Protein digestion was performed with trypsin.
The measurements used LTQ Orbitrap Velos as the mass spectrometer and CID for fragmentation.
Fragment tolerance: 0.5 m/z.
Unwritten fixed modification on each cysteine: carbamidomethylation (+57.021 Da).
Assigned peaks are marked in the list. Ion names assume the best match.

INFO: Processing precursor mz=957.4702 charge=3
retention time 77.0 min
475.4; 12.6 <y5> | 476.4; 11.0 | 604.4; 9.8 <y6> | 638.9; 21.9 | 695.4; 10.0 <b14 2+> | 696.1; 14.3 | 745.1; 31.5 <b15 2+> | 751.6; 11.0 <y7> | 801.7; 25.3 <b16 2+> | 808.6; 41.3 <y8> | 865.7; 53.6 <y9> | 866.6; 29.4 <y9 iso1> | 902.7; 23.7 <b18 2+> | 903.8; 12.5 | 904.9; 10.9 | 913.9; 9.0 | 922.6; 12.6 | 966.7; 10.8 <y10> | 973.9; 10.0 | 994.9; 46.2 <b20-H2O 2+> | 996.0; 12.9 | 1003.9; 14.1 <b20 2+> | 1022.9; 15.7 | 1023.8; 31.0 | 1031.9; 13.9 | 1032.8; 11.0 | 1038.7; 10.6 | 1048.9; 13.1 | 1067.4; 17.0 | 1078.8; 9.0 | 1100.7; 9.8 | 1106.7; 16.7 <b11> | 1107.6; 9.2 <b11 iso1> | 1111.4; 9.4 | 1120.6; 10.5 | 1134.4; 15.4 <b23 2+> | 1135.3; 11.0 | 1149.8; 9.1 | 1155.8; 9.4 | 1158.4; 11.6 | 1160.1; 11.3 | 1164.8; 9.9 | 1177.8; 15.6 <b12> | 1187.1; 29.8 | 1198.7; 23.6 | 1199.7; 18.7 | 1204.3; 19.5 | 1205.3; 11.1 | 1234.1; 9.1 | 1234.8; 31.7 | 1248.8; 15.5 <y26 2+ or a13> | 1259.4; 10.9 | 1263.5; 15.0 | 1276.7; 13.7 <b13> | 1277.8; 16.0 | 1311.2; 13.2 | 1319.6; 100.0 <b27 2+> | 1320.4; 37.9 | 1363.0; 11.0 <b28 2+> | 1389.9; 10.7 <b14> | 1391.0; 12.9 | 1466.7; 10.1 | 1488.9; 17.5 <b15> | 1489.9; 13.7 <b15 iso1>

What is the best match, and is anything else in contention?
NM[Oxidation]ITGTSQADAAVLVIDSTTGGFEAGISK [fairly high]

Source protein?
Elongation factor 1-alpha (TEF, P14963), residues 101 to 129; number of other genes with the same peptide: 1.